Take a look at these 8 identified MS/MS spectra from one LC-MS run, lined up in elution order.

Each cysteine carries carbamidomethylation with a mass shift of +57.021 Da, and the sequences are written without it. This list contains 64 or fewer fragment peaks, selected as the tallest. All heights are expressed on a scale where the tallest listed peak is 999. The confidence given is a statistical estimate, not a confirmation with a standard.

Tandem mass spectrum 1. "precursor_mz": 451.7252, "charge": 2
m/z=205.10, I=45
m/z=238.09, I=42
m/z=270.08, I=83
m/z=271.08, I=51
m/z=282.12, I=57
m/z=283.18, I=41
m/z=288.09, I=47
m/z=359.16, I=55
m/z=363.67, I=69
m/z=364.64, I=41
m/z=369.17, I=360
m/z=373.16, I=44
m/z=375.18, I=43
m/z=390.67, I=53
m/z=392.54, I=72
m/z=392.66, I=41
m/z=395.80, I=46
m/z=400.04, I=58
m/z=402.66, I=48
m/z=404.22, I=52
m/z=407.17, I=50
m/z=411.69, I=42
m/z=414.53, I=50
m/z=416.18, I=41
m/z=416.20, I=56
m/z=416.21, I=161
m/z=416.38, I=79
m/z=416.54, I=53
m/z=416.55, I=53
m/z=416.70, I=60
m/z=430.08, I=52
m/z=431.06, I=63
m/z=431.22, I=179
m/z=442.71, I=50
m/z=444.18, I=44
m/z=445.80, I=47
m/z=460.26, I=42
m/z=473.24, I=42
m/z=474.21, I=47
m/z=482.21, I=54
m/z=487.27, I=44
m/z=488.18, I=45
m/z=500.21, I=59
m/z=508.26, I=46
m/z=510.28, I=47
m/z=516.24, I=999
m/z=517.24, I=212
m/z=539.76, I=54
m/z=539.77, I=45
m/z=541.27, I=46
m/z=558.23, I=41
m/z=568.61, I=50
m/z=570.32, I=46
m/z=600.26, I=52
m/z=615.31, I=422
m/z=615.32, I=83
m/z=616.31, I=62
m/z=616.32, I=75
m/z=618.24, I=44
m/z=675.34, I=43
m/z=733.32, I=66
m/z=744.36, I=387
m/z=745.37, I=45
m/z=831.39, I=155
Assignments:
  516.24 y4
  615.31 y5
  744.36 y6
  369.17 y3
  517.24 y4 M+1
  416.21 y7 2+
  831.39 y7
  270.08 b3-H2O
  288.09 b3
  745.37 y6 M+1
Possible identities:
  ASEVFHGR: very strong
Precursor mass error: -5.3 ppm | Cleavages seen: 5 of 7 | Residues whose order the peaks leave open: H6-R8

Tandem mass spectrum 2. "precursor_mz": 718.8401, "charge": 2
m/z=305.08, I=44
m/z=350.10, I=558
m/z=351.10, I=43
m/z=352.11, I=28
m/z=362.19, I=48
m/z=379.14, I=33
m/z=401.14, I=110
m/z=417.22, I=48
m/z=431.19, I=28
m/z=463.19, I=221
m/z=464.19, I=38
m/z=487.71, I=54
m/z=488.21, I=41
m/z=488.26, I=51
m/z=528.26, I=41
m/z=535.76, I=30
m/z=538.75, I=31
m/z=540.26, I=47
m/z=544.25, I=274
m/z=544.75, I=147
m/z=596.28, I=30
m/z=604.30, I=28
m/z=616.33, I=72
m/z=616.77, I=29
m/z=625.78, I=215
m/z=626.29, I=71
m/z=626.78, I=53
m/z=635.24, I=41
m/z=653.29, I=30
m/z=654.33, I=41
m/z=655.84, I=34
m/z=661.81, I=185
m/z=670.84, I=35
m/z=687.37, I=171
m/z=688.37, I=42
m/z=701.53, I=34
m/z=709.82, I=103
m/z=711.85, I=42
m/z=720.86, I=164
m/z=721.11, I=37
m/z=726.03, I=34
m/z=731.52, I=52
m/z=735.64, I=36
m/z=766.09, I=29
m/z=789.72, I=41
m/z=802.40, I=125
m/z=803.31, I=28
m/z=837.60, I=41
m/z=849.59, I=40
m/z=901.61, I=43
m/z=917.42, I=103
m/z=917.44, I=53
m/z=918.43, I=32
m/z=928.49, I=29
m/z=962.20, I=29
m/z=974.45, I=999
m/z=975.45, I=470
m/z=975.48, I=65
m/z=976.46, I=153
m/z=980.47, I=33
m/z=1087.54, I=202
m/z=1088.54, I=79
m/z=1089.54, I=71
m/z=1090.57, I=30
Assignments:
  974.45 y8
  350.10 b3
  975.45 y8 M+1
  544.25 y9 2+
  463.19 b4
  625.78 y10 2+
  1087.54 y9
  661.81 y11 2+
  687.37 y5
  802.40 y6
  709.82 p-H2O 2+
  917.42 y7
  1088.54 y9 M+1
  616.33 y4
  487.71 y8 2+
  488.26 y3
  417.22 y2
  351.10 b3 M+1
  688.37 y5 M+1
  635.24 b6
  464.19 b4 M+1
Possible identities:
  DAYIGDDAQAK[GG]R: very strong
Precursor mass error: -2.5 ppm | Cleavages seen: 10 of 11 | Residues whose order the peaks leave open: K11-R12

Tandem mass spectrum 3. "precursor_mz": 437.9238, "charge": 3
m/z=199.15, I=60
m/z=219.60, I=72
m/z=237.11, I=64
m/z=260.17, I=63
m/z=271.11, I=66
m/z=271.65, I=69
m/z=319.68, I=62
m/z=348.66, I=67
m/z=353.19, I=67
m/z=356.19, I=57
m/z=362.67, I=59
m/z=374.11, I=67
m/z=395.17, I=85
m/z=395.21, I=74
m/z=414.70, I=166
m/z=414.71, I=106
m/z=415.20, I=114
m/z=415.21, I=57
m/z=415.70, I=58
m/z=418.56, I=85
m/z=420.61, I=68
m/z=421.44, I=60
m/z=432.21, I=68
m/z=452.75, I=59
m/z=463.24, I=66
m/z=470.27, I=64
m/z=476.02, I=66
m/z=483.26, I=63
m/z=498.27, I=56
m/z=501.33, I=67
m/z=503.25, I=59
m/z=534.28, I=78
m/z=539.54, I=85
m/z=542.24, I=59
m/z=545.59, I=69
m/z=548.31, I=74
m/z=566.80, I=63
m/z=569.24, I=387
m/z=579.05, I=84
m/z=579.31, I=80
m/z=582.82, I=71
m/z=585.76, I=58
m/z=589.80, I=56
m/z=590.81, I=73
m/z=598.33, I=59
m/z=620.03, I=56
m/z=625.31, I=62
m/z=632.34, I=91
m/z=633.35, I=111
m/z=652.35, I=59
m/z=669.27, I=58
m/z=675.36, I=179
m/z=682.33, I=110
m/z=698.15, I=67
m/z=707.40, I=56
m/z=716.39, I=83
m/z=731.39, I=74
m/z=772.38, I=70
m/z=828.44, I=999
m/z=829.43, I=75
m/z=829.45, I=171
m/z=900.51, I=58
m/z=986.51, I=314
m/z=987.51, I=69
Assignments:
  828.44 y7
  986.51 y9
  414.70 y7 2+
  395.17 b4-H2O
  829.43 y7 M+1
  731.39 y6
  987.51 y9 M+1
  260.17 y2
Possible identities:
  VIISAPGK[GG]GDLK: strong
Precursor mass error: -4.7 ppm | Cleavages seen: 4 of 11 | Residues whose order the peaks leave open: V1-I3, S4-A5, G7-D10, L11-K12

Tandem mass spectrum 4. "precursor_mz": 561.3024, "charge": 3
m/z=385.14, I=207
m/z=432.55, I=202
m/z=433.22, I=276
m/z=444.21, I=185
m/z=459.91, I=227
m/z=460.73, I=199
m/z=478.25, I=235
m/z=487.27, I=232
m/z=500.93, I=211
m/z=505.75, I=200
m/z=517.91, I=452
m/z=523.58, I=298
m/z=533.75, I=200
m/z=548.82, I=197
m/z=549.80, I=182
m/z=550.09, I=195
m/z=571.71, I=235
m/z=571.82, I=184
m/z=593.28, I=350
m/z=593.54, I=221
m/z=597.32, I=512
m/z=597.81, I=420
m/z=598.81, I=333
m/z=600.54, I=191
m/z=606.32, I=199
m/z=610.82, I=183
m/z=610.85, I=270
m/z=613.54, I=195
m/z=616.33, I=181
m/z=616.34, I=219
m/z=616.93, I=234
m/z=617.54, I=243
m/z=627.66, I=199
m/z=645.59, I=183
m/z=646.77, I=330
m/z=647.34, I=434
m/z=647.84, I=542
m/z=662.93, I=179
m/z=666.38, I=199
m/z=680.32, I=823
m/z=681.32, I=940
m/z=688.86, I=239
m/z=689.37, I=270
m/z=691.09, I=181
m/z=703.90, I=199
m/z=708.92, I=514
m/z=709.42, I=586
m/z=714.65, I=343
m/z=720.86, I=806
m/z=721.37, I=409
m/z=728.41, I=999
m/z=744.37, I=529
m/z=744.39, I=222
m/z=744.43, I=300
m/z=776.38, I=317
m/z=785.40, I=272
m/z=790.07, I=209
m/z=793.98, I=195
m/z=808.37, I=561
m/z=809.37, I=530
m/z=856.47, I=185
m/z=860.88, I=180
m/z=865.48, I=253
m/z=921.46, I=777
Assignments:
  728.41 y6
  720.86 y12 2+
  647.84 y11 2+
  597.81 y10 2+
  433.22 y7 2+
  865.48 y7
  487.27 y4
  600.54 y5
Possible identities:
  IQM[Oxidation]VDTIHQLQALR: very strong
Precursor mass error: -7.6 ppm | Cleavages seen: 7 of 13 | Residues whose order the peaks leave open: I1-Q2, D5-I7, Q11-R14

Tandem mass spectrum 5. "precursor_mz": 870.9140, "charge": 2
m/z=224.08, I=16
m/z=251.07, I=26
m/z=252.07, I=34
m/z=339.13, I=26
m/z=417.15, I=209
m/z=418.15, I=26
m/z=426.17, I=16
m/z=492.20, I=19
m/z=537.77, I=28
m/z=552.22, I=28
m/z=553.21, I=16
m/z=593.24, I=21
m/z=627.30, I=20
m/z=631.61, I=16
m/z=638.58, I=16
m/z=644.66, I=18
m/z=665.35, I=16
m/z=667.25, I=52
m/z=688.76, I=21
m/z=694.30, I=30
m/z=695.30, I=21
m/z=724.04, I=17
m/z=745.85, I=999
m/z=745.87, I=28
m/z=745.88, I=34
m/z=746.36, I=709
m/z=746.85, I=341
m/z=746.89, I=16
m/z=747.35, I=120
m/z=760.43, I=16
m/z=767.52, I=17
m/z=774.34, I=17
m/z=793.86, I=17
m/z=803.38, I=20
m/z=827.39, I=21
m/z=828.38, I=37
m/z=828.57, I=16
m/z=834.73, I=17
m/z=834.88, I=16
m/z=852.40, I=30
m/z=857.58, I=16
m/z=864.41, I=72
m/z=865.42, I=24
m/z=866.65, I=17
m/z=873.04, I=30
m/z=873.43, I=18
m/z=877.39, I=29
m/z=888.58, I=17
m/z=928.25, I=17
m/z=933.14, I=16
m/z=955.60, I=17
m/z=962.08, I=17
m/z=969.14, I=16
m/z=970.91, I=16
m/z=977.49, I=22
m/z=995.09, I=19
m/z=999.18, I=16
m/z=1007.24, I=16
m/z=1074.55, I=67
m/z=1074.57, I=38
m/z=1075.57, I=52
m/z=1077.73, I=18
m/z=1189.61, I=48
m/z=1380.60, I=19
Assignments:
  745.85 y14 2+
  864.41 y8
  1074.55 y10
  667.25 b6
  1189.61 y11
  694.30 y6
  877.39 b8
  552.22 b5
  537.77 y10 2+
  251.07 b2
  865.42 y8 M+1
  977.49 y9
  827.39 y15 2+
  593.24 y5
  492.20 y4
Possible identities:
  SYPGFDPLGLTTEDTK: very strong
Precursor mass error: -6.9 ppm | Cleavages seen: 9 of 15 | Residues whose order the peaks leave open: P3-F5, G9-L10, E13-K16

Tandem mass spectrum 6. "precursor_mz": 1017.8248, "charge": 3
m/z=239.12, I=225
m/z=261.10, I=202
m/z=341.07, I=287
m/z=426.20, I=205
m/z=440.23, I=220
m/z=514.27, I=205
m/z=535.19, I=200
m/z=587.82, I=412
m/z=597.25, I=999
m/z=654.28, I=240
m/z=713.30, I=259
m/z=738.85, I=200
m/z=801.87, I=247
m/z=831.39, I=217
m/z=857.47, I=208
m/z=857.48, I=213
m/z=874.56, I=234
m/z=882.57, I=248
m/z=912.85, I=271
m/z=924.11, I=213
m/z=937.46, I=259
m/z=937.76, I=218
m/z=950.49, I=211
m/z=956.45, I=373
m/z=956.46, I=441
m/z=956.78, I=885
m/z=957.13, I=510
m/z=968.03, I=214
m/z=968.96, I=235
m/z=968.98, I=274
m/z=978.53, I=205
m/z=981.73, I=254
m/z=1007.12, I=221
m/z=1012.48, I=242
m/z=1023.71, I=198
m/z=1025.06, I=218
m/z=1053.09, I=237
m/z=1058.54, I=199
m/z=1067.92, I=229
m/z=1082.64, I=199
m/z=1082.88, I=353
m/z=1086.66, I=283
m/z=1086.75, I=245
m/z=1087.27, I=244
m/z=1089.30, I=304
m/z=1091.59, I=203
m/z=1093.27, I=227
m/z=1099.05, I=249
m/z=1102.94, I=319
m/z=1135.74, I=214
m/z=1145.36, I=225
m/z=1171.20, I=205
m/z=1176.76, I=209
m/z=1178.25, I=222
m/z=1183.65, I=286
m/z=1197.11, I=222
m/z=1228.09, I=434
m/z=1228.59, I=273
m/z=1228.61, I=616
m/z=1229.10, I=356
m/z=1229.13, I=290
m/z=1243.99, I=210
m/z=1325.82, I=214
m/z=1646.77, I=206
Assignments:
  597.25 b6
  956.46 y27 3+
  1228.09 y23 2+
  587.82 y11 2+
  1089.30 b21-H2O 2+
  968.98 y18 2+
  937.46 y26 3+
  1099.05 y20 2+
  654.28 b7
  857.48 y8
  514.27 y10 2+
Possible identities:
  GQGPAWGNSLFEDNAEFGFGIAVANAQKR: strong
Precursor mass error: -3.6 ppm | Cleavages seen: 9 of 28 | Residues whose order the peaks leave open: G1-Q2, P4-W6, N8-S9, L10-F11, E12-G18, G20-I21, A22-R29

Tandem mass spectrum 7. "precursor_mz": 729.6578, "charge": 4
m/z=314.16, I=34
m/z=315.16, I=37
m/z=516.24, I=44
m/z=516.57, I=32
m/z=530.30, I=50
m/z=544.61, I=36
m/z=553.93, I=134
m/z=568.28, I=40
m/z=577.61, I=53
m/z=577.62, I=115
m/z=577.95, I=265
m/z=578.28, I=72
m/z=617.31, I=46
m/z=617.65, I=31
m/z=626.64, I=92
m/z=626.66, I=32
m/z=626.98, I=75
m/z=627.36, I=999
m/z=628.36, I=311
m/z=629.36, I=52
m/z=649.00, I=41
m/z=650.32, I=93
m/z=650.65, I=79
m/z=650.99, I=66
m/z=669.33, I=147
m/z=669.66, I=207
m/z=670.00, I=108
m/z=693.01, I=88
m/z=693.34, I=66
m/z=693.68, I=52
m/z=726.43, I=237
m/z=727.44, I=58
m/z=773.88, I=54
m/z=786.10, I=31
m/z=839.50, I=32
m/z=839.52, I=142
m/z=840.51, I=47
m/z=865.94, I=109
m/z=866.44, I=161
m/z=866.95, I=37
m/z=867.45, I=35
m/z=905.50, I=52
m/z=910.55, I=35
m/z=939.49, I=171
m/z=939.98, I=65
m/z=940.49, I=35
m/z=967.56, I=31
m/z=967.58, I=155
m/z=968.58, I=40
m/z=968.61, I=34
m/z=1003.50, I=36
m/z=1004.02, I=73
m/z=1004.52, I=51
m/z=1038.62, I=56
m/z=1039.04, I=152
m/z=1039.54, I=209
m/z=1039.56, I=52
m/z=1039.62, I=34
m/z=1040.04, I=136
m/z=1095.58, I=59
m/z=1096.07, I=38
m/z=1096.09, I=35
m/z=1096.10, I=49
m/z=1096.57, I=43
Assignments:
  627.36 y5
  628.36 y5 M+1
  577.95 b15 3+
  726.43 y6
  1039.54 b19 2+
  669.66 b18 3+
  939.49 b16 2+
  866.44 b15 2+
  967.58 y9
  839.52 y7
  553.93 b14 3+
  650.32 b17 3+
  626.64 b16 3+
  693.01 b19 3+
  1095.58 b20 2+
  727.44 y6 M+1
  1038.62 y10
  773.88 b13 2+
  840.51 y7 M+1
  968.58 y9 M+1
  1003.50 b18 2+
  910.55 y8
Possible identities:
  FRVSEVFHGRLAM[Oxidation]LAFAGALVPELLR: strong
Precursor mass error: +0.6 ppm | Cleavages seen: 9 of 25 | Residues whose order the peaks leave open: F1-M13, P22-R26

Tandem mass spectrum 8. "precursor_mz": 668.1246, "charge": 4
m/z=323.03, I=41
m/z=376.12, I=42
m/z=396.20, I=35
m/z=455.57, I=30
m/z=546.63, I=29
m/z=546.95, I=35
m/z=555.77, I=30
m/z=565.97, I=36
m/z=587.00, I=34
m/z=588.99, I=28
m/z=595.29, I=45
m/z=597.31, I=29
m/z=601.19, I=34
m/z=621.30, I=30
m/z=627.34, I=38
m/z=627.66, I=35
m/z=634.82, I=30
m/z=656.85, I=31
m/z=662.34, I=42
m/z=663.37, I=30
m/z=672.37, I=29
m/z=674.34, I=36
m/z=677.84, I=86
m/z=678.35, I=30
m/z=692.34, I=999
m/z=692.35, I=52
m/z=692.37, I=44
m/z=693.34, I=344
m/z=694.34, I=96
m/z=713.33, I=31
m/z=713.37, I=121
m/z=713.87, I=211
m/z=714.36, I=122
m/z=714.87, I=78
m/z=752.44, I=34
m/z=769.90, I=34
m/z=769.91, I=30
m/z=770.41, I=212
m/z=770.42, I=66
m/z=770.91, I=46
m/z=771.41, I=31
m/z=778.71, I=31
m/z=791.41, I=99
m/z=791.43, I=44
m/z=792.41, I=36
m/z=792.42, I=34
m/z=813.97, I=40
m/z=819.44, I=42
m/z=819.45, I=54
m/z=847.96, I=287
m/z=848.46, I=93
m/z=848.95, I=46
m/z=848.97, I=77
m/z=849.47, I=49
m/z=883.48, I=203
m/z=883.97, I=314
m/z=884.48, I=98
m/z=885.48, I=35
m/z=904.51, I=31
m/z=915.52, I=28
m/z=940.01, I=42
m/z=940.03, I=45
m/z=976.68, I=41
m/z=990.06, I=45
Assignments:
  692.34 y6
  883.97 b17 2+
  847.96 b16 2+
  770.41 b7
  713.87 b13 2+
  713.37 b6
  791.41 y7
  677.84 b12 2+
  819.45 b15 2+
  595.29 y5
  940.03 b18 2+
  674.34 y6-H2O
  769.90 b14 2+
  904.51 y8
Possible identities:
  IAEVYHGRLAMLAIVGALVPDYLGK: very strong
Precursor mass error: -3.1 ppm | Cleavages seen: 11 of 24 | Residues whose order the peaks leave open: I1-H6, R8-L12, D21-K25

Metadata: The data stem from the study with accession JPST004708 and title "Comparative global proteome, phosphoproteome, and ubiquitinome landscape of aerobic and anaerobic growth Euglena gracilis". Material from Euglena gracilis was analysed. Sample conditions: strain: NIES-48; material: cells; treatment: anaerobic (sealed, dark, no shaking, 2 days); medium: nitrogen-free modified Cramer-Myers medium pH 3.5; extract: K-epsilon-GG ubiquitin remnant peptide enrichment; method: timsTOF HT, 60 min gradient, DDA. The sample was digested using trypsin. Expect fragment mass errors of up to 0.5 m/z.